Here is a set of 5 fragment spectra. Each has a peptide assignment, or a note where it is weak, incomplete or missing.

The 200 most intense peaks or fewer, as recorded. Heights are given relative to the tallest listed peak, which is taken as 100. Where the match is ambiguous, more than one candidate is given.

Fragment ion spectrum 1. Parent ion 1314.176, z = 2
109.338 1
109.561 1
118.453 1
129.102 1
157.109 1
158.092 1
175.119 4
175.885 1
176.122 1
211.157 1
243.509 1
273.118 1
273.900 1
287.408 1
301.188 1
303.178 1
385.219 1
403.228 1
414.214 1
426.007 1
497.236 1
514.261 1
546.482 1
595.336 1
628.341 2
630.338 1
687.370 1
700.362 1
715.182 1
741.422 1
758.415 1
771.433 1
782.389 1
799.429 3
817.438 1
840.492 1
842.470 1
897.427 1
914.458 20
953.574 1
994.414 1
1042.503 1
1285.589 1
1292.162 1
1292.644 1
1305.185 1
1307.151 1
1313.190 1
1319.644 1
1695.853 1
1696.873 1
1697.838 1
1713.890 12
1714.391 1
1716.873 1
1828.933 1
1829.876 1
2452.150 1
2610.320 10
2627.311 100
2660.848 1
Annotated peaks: y1-18 = 157.109, y1-17 = 158.092, y1 = 175.119, y1+i = 176.122, y2-17 = 273.118, b3 = 385.219, y3 = 403.228, b4-17 = 497.236, b4 = 514.261, y6 = 687.370, b6 = 700.362, y7 = 758.415, a7 = 771.433, b7 = 799.429, b8-17 = 897.427, b8 = 914.458, y15-17 = 1696.873, y15 = 1713.890, y16 = 1828.933
Proposed sequence: RVEESVVN[Deamidated]QGWITLQEAGINLDR
Estimated confidence: toss-up

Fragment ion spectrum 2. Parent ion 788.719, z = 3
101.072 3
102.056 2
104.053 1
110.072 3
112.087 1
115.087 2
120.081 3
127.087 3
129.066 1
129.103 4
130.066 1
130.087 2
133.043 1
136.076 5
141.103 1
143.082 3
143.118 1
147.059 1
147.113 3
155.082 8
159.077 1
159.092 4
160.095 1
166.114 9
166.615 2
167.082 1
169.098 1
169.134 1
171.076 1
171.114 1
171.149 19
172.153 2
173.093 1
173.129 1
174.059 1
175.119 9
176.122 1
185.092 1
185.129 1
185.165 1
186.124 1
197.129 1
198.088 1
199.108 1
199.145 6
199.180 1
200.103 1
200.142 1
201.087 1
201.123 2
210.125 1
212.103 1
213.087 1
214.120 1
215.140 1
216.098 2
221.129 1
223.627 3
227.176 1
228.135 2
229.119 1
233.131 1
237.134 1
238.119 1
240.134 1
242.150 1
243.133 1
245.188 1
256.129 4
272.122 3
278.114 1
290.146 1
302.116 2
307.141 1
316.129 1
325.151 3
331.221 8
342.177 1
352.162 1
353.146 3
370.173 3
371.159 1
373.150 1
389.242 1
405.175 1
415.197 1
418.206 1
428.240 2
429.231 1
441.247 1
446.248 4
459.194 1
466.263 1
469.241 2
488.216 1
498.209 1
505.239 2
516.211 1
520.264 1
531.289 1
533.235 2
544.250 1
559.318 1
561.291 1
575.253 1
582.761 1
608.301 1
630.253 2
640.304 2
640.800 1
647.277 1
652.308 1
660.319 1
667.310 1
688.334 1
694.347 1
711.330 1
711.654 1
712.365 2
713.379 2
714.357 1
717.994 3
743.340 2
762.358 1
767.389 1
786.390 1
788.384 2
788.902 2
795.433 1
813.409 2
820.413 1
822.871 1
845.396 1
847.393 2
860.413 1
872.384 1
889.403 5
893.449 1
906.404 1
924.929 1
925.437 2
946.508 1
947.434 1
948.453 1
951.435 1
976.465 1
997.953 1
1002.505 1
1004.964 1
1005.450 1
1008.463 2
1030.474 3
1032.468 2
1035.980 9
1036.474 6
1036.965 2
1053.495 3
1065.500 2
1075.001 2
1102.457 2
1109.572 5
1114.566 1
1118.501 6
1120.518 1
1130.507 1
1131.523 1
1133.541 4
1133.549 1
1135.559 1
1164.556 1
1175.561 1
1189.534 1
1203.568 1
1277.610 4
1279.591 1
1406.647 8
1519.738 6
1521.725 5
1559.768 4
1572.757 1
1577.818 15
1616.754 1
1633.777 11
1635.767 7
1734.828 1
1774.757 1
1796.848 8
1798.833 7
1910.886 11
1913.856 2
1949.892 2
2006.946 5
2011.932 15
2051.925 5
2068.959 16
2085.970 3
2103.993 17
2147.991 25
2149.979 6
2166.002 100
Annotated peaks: immonium Q = 101.072, immonium E = 102.056, immonium M = 104.053, immonium R-17 = 112.087, int(PG-28) = 127.087, immonium Y = 136.076, int(PG) = 155.082, int(GT) = 159.077, y2(2+) = 166.114, y2(2+)+i = 166.615, int(VP-28) = 169.134, a2 = 171.149, a2+i = 172.153, y1 = 175.119, y1+i = 176.122, int(VP) = 197.129, int(TN-18) = 198.088, b2 = 199.145, int(NL-28) = 200.142, int(ID-28) = 201.123, int(LE-28) = 215.140, int(TN) = 216.098, y3(2+) = 223.627, int(NL) = 228.135, int(ID) = 229.119, int(PGT-18) = 238.119, int(IQ) = 242.150, int(LE) = 243.133, int(PGT) = 256.129, int(NY) = 278.114, y2 = 331.221, int(PGTN) = 370.173, y3-18 = 428.240, y3 = 446.248, int(NYNL) = 505.239, int(PGTNY) = 533.235, y4-17 = 544.250, y9(2+) = 582.761, int(PGTNYN) = 647.277, y7-17 = 845.396, y15-17(2+) = 947.434, y16-17(2+) = 997.953, y18-17(2+) = 1075.001, y10 = 1277.610, y11 = 1406.647, y12 = 1519.738, b14 = 1559.768, y13-17 = 1616.754, y13 = 1633.777, y14 = 1796.848, y15 = 1910.886, y16 = 2011.932, y17-17 = 2051.925, y17 = 2068.959, y18-18 = 2147.991, y18 = 2166.002
Proposed sequence: VVPGTNYNLEIQC[Propionamide]GMIDDRR
Estimated confidence: likely

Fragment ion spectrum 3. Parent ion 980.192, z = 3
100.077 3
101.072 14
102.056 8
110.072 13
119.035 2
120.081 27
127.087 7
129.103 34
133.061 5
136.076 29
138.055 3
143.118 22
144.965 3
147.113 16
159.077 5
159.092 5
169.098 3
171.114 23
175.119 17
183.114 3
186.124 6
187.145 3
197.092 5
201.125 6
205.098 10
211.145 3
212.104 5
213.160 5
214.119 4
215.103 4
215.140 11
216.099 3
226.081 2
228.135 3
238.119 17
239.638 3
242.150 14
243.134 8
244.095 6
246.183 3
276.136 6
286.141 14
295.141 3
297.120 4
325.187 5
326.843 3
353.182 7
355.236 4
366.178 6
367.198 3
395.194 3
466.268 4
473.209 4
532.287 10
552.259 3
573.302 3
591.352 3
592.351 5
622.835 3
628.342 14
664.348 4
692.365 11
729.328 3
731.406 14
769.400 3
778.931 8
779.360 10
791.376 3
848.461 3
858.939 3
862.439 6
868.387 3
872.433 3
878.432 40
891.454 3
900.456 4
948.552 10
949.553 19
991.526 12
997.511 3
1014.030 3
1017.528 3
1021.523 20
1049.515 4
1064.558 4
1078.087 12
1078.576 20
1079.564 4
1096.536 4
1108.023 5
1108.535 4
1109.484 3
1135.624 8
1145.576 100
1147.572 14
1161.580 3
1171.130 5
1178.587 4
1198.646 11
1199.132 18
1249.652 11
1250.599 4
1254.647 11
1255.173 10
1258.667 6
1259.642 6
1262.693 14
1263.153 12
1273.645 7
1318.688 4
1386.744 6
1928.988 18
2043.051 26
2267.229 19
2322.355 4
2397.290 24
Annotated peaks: immonium Q = 101.072, immonium E = 102.056, a2 = 143.118, immonium W = 159.092, b2 = 171.114, y1 = 175.119, int(GGE-18) = 226.081, int(GAL) = 242.150, int(GGE) = 244.095, b3 = 286.141, int(GALL) = 355.236, y10(2+) = 573.302, y11-18(2+) = 628.342, y7 = 731.406, y14(2+) = 778.931, y8 = 862.439, y18(2+) = 1021.523, y19(2+) = 1078.087, y10 = 1145.576, y22(2+) = 1198.646, y23(2+) = 1262.693, b24-17(2+) = 1273.645, y12 = 1386.744, y17 = 1928.988
Proposed sequence: GIDKQGALLLEQDGIIKPWMGGEISLR isolated at M+1
Estimated confidence: long shot
Also possible: GIDKQ[Deamidated]GALLLEQDGIIKPWMGGEISLR - long shot; GIDKQGALLLEQ[Deamidated]DGIIKPWMGGEISLR - long shot

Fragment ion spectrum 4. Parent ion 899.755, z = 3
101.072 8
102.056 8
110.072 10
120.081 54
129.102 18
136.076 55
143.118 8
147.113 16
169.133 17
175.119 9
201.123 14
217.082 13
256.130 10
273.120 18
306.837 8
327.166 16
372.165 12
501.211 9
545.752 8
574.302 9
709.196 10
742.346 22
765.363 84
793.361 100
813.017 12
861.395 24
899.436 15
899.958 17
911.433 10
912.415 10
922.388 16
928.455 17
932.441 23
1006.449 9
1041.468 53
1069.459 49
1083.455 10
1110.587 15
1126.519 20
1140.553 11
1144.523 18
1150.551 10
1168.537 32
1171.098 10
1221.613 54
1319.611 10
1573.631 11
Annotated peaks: immonium Q = 101.072, immonium E = 102.056, immonium H = 110.072, immonium F = 120.081, y1-18 = 129.102, immonium Y = 136.076, y1 = 147.113, int(LS) = 201.123, int(SE) = 217.082, int(SNA) = 273.120, b3 = 372.165, b4 = 501.211, b6 = 742.346, b14(2+) = 765.363, y7 = 793.361, b8-17 = 911.433, y8 = 922.388, b8 = 928.455, y9 = 1069.459, b10-18 = 1126.519, b10 = 1144.523, y10 = 1168.537
Proposed sequence: AYHEQLSVSEISNAVFEPAS[Formyl]MMTK
Estimated confidence: long shot
Also possible: AYHEQLSVSEISNAVFEPASMMT[Formyl]K - long shot
The peaks do not settle the modification site.

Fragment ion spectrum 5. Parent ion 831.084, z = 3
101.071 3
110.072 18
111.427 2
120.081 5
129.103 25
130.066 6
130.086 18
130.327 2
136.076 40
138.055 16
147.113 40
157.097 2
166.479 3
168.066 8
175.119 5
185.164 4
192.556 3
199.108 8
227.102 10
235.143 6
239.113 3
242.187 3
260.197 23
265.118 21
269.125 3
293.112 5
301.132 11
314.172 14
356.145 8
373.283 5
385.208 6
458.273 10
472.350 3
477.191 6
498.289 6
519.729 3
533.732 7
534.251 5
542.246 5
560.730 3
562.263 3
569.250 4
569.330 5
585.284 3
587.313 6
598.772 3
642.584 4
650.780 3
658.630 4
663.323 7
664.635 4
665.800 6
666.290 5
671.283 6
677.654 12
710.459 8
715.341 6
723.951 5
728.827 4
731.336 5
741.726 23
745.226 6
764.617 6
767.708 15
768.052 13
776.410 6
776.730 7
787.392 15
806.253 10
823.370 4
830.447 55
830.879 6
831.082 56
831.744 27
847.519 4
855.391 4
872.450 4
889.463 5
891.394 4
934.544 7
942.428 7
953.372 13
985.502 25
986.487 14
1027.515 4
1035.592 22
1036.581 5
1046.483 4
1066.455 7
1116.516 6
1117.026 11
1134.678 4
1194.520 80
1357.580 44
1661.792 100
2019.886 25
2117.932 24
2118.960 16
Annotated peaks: immonium Q = 101.071, immonium H = 110.072, y1-18 = 129.103, y1-17 = 130.086, immonium Y = 136.076, y1 = 147.113, int(HT) = 239.113, y2-18 = 242.187, y2 = 260.197, a2 = 265.118, b2 = 293.112, y3 = 373.283, y4 = 472.350, b7(2+) = 477.191, b8(2+) = 533.732, y6 = 710.459, b11(2+) = 728.827, y19(3+) = 776.730, parent(3+) = 831.082, y7 = 847.519, b14(2+) = 891.394, y8 = 934.544, b7 = 953.372, y9 = 1035.592, b8 = 1066.455, b18(2+) = 1116.516, b18(2+)+i = 1117.026, y10 = 1134.678, b9 = 1194.520, b10 = 1357.580, b16 = 2019.886
Proposed sequence: YEEAH[Carbamidomethyl]EHLQYVTSHTHVLLK
Estimated confidence: long shot
Also possible: YEEAHEH[Carbamidomethyl]LQYVTSHTHVLLK - long shot
The peaks do not settle the modification site.

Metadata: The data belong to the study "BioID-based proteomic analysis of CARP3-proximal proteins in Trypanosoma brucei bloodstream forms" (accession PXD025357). The origin of the sample is Trypanosoma brucei. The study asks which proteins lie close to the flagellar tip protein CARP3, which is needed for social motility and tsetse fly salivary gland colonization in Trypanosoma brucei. BioID streptavidin enrichment; short SDS-PAGE single band, reduction, alkylation, in-gel trypsin digest; nanoLC C18 108 min gradient on Q Exactive, positive mode, top-12 data-dependent HCD. Digestion protease: trypsin. Acquired on Q Exactive. Fragments with a clear isotope pattern were recalculated as singly charged ions.